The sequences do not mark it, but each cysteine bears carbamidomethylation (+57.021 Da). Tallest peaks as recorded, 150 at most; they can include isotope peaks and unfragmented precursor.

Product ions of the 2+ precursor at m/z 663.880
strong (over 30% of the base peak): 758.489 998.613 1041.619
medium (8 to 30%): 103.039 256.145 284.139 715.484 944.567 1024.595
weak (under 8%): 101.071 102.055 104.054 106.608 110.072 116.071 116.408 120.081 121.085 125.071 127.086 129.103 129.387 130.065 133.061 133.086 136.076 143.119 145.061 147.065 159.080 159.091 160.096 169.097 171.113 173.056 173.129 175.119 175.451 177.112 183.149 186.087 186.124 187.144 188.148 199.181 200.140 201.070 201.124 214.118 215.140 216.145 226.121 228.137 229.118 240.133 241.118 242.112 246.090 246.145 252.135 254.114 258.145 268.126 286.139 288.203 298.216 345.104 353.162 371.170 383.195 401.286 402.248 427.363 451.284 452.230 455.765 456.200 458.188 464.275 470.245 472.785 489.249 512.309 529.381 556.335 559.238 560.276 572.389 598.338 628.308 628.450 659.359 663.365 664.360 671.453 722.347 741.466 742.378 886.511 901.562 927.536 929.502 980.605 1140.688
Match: DGLPWSVK[Carbamyl]LLR (90%)
Bond coverage: 9 of 10
Protein: NADH-quinone oxidoreductase subunit F (nuoF, Q9I0J7)
Measured neutral mass: 1325.745 Da
Stretches of unproven order: D1-G2
Marked peaks:
143.119  int(GL-28)
145.061  a2
159.091  W immonium
160.096  W immonium isotope
171.113  int(GL)
173.056  b2
175.119  y1
256.145  int(PW-28)
258.145  a3
268.126  b3-18
284.139  int(PW)
286.139  b3
288.203  y2
353.162  int(PWS-18)
371.170  int(PWS)
383.195  b4
401.286  y3
464.275  y7-17(2+)
472.785  y7(2+)
512.309  y8-18(2+)
572.389  y4
671.453  y5
741.466  y6-17
758.489  y6
927.536  y7-17
944.567  y7
1024.595  y8-17
1041.619  y8

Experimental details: The analysed material came from Pseudomonas aeruginosa BWHPSA046. Sample conditions: strain: PAO1; material: total cell lysate; extract: streptavidin enrichment of desthiobiotin-clicked proteins. Protease: trypsin. Spectrometer: Q Exactive Plus. Note that fragments of known charge are reported as if singly charged.